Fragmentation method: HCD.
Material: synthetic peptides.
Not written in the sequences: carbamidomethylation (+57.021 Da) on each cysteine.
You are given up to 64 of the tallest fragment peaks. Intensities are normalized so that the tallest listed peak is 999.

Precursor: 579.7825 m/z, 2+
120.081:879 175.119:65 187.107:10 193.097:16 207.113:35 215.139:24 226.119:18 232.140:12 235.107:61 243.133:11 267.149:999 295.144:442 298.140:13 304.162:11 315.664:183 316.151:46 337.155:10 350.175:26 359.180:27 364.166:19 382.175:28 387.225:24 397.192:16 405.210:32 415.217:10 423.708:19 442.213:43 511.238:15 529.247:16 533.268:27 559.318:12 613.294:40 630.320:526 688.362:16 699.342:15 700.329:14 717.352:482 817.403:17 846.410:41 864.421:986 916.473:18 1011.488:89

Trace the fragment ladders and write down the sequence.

At charge 2+, a precursor m/z of 579.7825 gives a neutral mass of 1157.550 Da.

From a start of water plus a proton (19.018), the y ions read from the C-terminal end:
y1 175.119: +156.101 = R
y2 304.162: +129.043 = E
y3 405.210: +101.048 = T
y4 533.268: +128.058 = Q
y5 630.320: +97.052 = P
y6 717.352: +87.032 = S
y7 864.421: +147.069 = F
y8 1011.488: +147.067 = F
Gap between the last y ion and the whole peptide (MH+): 147.07 = F

b ladder (N-terminus first), start = proton (1.007):
b2 295.144: +294.137 = tentatively F + F
b3 442.213: +147.069 = F
b4 529.247: +87.034 = S

The spectrum is assigned to FFFSPQTER, calculated mass 1157.551 Da.

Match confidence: very strong
Assignments:
y1+ 175.119
y2+ 304.162
y3+ 405.210
y4+ 533.268
y5+ 630.320
y5++ 315.664
y6+ 717.352
y6++ 359.180
y7+ 864.421
y8+ 1011.488
b2+ 295.144
b3+ 442.213
b4+ 529.247
y5-NH3+ 613.294
y6-H2O+ 699.342
y6-NH3+ 700.329
y6-H2O++ 350.175
y7-H2O+ 846.410
y7-H2O++ 423.708
b4-H2O+ 511.238
a2+ 267.149
FS-CO internal 207.113
PQ internal 226.119
FS internal 235.107
FFS-H2O internal 364.166
FFS internal 382.175
imm F 120.081